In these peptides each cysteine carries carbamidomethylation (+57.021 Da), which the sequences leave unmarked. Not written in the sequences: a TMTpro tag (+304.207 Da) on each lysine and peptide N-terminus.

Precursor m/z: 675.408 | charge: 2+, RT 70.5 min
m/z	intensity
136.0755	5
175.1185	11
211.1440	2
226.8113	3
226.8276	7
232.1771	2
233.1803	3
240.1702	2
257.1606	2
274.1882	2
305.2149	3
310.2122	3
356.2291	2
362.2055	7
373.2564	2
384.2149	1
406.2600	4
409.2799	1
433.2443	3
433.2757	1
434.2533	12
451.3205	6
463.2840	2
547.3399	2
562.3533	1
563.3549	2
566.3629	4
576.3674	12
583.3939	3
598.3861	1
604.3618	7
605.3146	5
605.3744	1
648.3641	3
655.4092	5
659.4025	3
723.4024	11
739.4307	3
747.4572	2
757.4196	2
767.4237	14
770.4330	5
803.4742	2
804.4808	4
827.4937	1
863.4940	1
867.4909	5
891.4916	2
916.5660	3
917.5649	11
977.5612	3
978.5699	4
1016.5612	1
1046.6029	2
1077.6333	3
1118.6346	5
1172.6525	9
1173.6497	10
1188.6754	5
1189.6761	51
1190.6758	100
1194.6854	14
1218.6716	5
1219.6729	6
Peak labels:
| m/z | ion |
|---|---|
| 175.1185 | y1 +R |
| 274.1882 | y2 +V |
| 373.2564 | y3 +V |
| 583.3939 | y5 +PL |
| 803.4742 | y7 +GY |
| 916.5660 | y8 +I |
| 434.2533 | b1 +E |
| 547.3399 | b2 +I |
| 604.3618 | b3 +G |
| 767.4237 | b4 +Y |
| 977.5612 | b6 +PL |
| 257.1606 | y2-NH3 |
| 356.2291 | y3-NH3 |
| 566.3629 | y5-NH3 |
| 406.2600 | a1 |
| 576.3674 | a3 |
| 739.4307 | a4 |
| 310.2122 | internal PLV |
| 409.2799 | internal PLVV |
| 136.0755 | imm Y |
| 305.2149 | tag ion |
Shortlist:
* EIGYPLVVR - high, 99%
Elemental formula: C57[13C]7H105N13[15N]2O16 | Monoisotopic mass: 1348.8039 Da | Precursor neutral mass: 1348.801 Da

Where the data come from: Digested with trypsin. MS instrument: Orbitrap Fusion Lumos.